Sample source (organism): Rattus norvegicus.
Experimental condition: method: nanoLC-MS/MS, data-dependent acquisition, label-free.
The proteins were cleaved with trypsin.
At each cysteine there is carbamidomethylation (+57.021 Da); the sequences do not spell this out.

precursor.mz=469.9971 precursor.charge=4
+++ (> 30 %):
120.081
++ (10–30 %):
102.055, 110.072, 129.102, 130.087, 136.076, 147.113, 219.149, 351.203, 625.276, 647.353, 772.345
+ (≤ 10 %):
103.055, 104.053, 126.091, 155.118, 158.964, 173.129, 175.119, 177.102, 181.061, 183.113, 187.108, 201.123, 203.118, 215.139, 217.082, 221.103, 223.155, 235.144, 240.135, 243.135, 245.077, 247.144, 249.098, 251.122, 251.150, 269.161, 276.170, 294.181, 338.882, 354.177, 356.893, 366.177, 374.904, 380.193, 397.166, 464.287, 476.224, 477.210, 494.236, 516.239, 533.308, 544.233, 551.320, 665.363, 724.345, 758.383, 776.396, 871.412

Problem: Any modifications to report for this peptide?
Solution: None to report.

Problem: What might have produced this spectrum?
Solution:
1. VFMQHIDVLENSLGFK | 99%

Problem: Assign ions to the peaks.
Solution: 102.055 [E immonium], 104.053 [M immonium], 110.072 [H immonium], 120.081 [F immonium], 129.102 [y1-H2O+], 130.087 [y1-NH3+], 147.113 [y1+], 173.129 [int. SL-CO], 183.113 [int. SL-H2O], 201.123 [int. SL], 215.139 [int. LE-CO], 219.149 [a2+], 223.155 [int. HI-CO], 243.135 [int. LE], 247.144 [b2+], 251.150 [int. HI], 276.170 [y2-H2O+], 294.181 [y2+], 351.203 [y3+], 366.177 [int. HID], 397.166 [int. MQH], 464.287 [y4+], 494.236 [int. QHID], 533.308 [y5-H2O+], 544.233 [int. FMQH], 551.320 [y5+], 647.353 [y6-H2O+], 665.363 [y6+], 776.396 [y7-H2O+], 871.412 [b7+]

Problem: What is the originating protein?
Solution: Major urinary protein (P02761), residues 59 to 74 (other genes whose proteins hold it: 12).

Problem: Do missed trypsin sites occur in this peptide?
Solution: No.

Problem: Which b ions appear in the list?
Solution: b2 and b7.

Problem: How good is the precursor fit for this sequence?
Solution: The calculated m/z comes out at 469.9961, for an error of +2.1 ppm.